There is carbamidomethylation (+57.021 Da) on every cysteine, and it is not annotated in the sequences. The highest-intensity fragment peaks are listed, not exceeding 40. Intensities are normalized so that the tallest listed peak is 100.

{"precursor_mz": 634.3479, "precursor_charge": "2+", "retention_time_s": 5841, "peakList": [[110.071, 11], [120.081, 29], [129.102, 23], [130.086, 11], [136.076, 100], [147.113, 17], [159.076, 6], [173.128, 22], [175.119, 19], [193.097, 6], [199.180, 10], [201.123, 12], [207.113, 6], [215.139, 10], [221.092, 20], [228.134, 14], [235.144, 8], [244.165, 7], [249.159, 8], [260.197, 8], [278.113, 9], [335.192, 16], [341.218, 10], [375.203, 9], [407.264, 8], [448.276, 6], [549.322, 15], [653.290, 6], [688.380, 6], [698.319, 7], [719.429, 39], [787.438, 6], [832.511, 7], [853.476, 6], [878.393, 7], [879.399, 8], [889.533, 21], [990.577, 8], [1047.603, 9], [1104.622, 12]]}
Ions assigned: 129.102 -> y1-H2O | 130.086 -> y1-NH3 | 136.076 -> imm(Y) | 147.113 -> y1 | 159.076 -> int GT | 173.128 -> int IS-CO | 193.097 -> a2 | 201.123 -> int IS | 215.139 -> int LT | 221.092 -> b2 | 228.134 -> int GLG | 278.113 -> b3 | 335.192 -> y3 | 341.218 -> int GLGL | 448.276 -> y4 | 549.322 -> y5 | 719.429 -> y7 | 832.511 -> y8 | 889.533 -> y9 | 990.577 -> y10 | 1047.603 -> y11 | 1104.622 -> y12
Suggested sequence: YGGTGLGLTISTK, almost certain
Mods: none
Elemental formula: C56H94N14O19
Precursor mass error: -0.6 ppm
Explained intensity: 70%
Cleavages seen: 10 of 12
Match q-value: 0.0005
Precursor neutral mass: 1266.681 Da
Residues whose order the peaks leave open: G7-L8, S11-T12

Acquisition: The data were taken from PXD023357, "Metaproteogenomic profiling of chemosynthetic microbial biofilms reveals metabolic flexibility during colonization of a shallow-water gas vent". The sample: organism: microbial mat metagenome (Epsilon- and Gammaproteobacteria); material: filamentous microbial biofilm; setting: shallow-water marine gas vent, about 3 m depth; extract: total protein, Laemmli buffer and urea, in-gel trypsin digest; method: label-free nanoLC-MS/MS, C18, Q Exactive HF, data-dependent acquisition. The sample was digested using trypsin.